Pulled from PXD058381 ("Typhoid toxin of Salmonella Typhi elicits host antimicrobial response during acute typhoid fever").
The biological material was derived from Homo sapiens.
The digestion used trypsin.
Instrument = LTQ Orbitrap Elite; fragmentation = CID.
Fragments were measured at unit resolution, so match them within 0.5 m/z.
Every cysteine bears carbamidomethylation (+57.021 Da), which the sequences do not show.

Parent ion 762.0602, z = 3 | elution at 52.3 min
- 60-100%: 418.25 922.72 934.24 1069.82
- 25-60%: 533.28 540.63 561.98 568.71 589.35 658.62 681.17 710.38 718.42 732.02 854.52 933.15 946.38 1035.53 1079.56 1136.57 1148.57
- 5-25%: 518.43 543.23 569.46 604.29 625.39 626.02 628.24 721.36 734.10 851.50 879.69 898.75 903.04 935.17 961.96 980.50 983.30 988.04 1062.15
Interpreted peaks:
418.25: y4
518.43: b9^2
533.28: y5
540.63: y10^2
568.71: y11^2
604.29: y6
625.39: y12^2
710.38: y14^2 or y20^3
854.52: y8
934.24: b17^2
1035.53: b9
1069.82: b20^2
1079.56: y10
1136.57: y11
1148.57: b10
Peptide: (fo)-KAEEEHLGILGPQLHADVGDK
Estimated confidence: 0.65
Other contenders: K(fo)AEEEHLGILGPQLHADVGDK - 0.05; something else - 0.30
The doubt is over which residue is modified.
Neutral mass: 2283.159 Da